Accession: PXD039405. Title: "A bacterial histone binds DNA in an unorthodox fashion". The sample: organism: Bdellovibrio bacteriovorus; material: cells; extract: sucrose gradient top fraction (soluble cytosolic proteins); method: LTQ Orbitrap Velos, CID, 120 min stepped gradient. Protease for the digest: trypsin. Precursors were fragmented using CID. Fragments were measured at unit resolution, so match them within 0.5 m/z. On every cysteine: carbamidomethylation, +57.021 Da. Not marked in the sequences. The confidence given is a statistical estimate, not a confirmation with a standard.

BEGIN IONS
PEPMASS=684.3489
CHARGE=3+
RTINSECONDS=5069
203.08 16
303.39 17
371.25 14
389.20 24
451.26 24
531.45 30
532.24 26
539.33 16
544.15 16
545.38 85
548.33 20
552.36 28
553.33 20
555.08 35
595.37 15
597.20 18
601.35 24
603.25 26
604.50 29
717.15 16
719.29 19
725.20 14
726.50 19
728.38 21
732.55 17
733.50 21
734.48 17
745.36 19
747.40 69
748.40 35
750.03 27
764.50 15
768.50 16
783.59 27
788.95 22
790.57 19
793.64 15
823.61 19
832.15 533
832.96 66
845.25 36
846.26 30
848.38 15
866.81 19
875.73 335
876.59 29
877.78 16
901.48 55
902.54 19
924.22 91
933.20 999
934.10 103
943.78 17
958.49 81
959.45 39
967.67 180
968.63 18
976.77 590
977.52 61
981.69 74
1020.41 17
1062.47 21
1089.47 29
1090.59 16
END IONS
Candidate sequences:
* VSDSPNYLLANETVSADKK (0.99)
Modified residues: none
Precursor mass error: +1.5 ppm
Explained intensity: 64%
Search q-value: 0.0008
Source protein: Right handed beta helix domain-containing protein (Bd1141, Q6MNU3)
Position in protein: 356-374
Taxon: Bdellovibrio bacteriovorus
Residues the ladder does not order: N6-L9, A10-V14, S15-K19
Annotated peaks: {"389.20": "b4", "548.33": "y5", "783.59": "y14(2+)", "832.15": "y15(2+)", "875.73": "y16(2+)", "924.22": "y17-H2O(2+)", "933.20": "y17(2+)", "967.67": "y18-H2O(2+)", "976.77": "y18(2+)", "1062.47": "y10"}